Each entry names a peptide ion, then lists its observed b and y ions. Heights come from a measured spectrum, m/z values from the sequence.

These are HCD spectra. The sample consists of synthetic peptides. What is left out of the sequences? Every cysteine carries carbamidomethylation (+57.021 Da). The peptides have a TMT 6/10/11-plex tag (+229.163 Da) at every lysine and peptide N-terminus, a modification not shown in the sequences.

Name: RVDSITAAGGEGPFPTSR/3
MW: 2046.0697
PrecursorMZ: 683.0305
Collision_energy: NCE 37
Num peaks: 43
175.119 19 y1
193.639 5 b1(2+)
230.629 5 y4(2+)
262.151 7 y2
300.687 100 b3(2+)
344.203 33 b4(2+)
352.690 5 y6(2+)
363.199 7 y3
381.201 3 y7(2+)
386.271 4 b1
400.745 14 b5(2+)
451.269 52 b6(2+)
460.251 77 y4
485.340 1 b2
486.787 57 b7(2+)
522.306 28 b8(2+)
550.817 22 b9(2+)
579.327 20 b10(2+)
600.367 18 b3
607.320 16 y5
643.849 16 b11(2+)
672.359 21 b12(2+)
687.399 10 b4
704.373 34 y6
720.886 3 b13(2+)
761.394 63 y7
794.420 3 b14(2+)
800.483 8 b5
890.437 9 y8
901.530 11 b6
947.458 18 y9
972.568 10 b7
1004.480 46 y10
1043.605 5 b8
1075.517 23 y11
1100.626 4 b9
1146.554 13 y12
1157.648 4 b10
1247.601 6 y13
1286.690 4 b11
1343.712 5 b12
1360.686 1 y14
1447.718 4 y15

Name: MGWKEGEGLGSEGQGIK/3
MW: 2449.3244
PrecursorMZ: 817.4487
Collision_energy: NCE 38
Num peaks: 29
361.211 31 b1
376.276 100 y1
418.232 17 b2
481.288 16 b4(2+)
489.360 24 y2
545.810 27 b5(2+)
546.381 52 y3
574.320 13 b6(2+)
604.311 11 b3
638.842 46 b7(2+)
667.352 43 b8(2+)
674.440 11 y4
723.894 28 b9(2+)
731.461 46 y5
752.405 26 b10(2+)
795.921 22 b11(2+)
860.442 22 b12(2+)
888.953 14 b13(2+)
924.017 6 y14(2+)
947.536 14 y7
952.982 11 b14(2+)
961.569 4 b4
981.493 13 b15(2+)
1004.557 28 y8
1038.035 5 b16(2+)
1045.568 15 y16(2+)
1147.633 63 b6
1174.663 17 y10
1360.727 7 y12

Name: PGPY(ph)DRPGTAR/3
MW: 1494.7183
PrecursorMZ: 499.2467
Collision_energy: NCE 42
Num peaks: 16
175.119 82 y1
246.156 9 y2
251.143 13 y5(2+)
329.193 55 y6(2+)
347.204 6 y3
384.244 70 b2
404.225 24 y4
498.231 12 b6(2+)
501.278 100 y5
556.748 13 y9(2+)
575.268 12 b8(2+)
585.259 17 y10(2+)
657.379 7 y6
724.327 8 b4
839.354 17 b5
1169.510 9 y10

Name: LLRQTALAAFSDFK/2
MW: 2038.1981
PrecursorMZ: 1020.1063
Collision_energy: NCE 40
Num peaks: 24
343.254 35 b1
376.276 42 y1
456.338 19 b2
513.337 7 b7(2+)
523.344 100 y2
548.856 6 b8(2+)
584.374 6 b9(2+)
612.439 17 b3
638.371 9 y3
725.403 14 y4
758.938 6 b12(2+)
848.983 2 y13(2+)
872.472 11 y5
912.583 5 b6
943.509 12 y6
1014.546 11 y7
1025.667 3 b7
1096.704 7 b8
1127.630 6 y8
1167.741 6 b9
1198.667 6 y9
1299.715 4 y10
1314.810 3 b10
1516.869 61 b12

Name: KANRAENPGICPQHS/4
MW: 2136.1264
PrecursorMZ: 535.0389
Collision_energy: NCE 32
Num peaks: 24
106.050 2 y1
243.109 44 y2
294.218 2 b1(2+)
310.208 2 b4(3+)
314.629 2 y5(2+)
371.167 3 y3
376.901 9 b6(3+)
414.915 12 b7(3+)
447.266 4 b8(3+)
448.208 4 y8(2+)
466.274 45 b9(3+)
468.220 10 y4
503.968 55 b10(3+)
557.312 100 b11(3+)
564.848 4 b6(2+)
589.663 3 b12(3+)
621.870 16 b7(2+)
628.251 5 y5
632.349 33 b13(3+)
698.907 38 b9(2+)
755.449 37 b10(2+)
798.356 2 y7
835.464 25 b11(2+)
895.409 3 y8

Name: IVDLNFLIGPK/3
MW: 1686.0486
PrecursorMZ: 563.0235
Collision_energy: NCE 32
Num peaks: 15
237.168 20 y2(2+)
265.679 4 y3(2+)
322.221 2 y4(2+)
343.254 3 b1
376.276 26 y1
442.323 3 b2
473.328 63 y2
530.350 100 y3
643.434 47 y4
670.434 13 b4
756.518 7 y5
784.477 96 b5
931.545 65 b6
1044.629 24 b7
1214.735 1 b9